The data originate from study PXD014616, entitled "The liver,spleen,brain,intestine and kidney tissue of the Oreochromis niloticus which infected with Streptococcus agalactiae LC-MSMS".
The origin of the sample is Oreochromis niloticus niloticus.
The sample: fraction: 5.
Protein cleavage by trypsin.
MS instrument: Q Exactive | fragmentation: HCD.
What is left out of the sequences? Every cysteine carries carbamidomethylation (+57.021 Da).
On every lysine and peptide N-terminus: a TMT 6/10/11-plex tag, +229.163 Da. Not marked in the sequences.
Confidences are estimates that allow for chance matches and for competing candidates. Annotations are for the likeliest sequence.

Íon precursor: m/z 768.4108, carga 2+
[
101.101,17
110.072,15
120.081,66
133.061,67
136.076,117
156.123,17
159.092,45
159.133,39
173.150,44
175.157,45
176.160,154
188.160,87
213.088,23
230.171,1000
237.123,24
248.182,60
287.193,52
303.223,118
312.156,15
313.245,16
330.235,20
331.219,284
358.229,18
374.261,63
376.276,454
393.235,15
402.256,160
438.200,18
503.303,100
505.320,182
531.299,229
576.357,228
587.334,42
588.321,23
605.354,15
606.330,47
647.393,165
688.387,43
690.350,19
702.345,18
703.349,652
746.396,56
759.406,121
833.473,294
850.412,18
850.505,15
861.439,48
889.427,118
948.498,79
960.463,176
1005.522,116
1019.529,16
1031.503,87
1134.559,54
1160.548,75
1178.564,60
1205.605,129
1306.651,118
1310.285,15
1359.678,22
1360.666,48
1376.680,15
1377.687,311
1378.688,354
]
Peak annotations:
y1 376.276
y2 505.320
y3 576.357
y4 647.393
y5 833.473
y6 948.498
y7 1005.522
y8 1134.559
y9 1205.605
b1 331.219
b2 402.256
b3 531.299
b4 588.321
b5 703.349
b6 889.427
b7 960.463
b8 1031.503
b9 1160.548
a1 303.223
a2 374.261
a3 503.303
prec-18^2 759.406
immonium W 159.092
tag ion 230.171
Call: TAEGDWAAEK (very high, 99%)
Mods: only the fixed ones
Formula: C62[13C]8H108N14[15N]2O22
Calculated mass: 1534.8033 Da
Precursor mass error: +2.4 ppm
Backbone bonds with an ion: 9 of 9
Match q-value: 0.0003
Measured neutral mass: 1534.807 Da